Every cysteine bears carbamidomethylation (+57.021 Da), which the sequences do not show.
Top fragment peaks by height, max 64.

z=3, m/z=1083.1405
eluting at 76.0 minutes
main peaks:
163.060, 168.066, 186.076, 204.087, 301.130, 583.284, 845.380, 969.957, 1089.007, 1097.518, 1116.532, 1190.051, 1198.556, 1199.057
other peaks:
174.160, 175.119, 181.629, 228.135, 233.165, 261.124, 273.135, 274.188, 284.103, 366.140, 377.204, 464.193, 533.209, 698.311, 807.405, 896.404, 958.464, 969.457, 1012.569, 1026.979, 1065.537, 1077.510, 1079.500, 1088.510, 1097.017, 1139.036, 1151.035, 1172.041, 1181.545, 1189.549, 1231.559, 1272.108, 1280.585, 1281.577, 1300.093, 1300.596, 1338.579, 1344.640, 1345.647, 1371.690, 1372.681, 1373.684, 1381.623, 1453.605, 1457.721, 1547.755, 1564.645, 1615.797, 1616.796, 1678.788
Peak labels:
175.119	y1
583.284	y5
698.311	y6
845.380	y7
958.464	y8
1116.532	y10
1231.559	y11
1344.640	y12
1457.721	y13
1615.797	y15
301.130	b2
464.193	b3
1077.510	b9
273.135	a2
168.066	HexNAc-2H2O oxonium
186.076	HexNAc-H2O oxonium
204.087	HexNAc oxonium
366.140	HexHexNAc oxonium
1097.017	Y0++
1198.556	Y1++
1300.093	Y2++
1300.596	Y2++ M+1
1345.647	y12 M+1
1616.796	y15 M+1
Likeliest peptide: YHYN[Glycan:HexNAc2Hex4]GTLLDGTLFDSSYAR, probability 90%
Modified residues: an N-glycan of composition HexNAc2Hex4 on N4
Theoretical neutral mass: 3246.3875 Da
Mass error: +3.7 ppm
Backbone bonds with an ion: 12 of 18
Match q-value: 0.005
Source protein: peptidylprolyl isomerase (Fkbp9, G3HMQ0)
Location: 283-301
Residues the ladder does not order: Y1-H2, G5-T6, G10-T11, S15-A18

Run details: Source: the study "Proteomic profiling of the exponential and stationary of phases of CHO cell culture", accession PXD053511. The sample was prepared from Cricetulus griseus. Sample conditions: strain: CHO-K1GS (non-antibody producing); material: cell pellet; medium: CD FortiCHO with 4 mM L-glutamine; treatment: cycloheximide before harvest; dose: 100 µg/ml for 5 min; time: 96 h (exponential phase). The digesting enzyme was trypsin. Fragment spectra were generated by HCD and measured on Orbitrap Eclipse.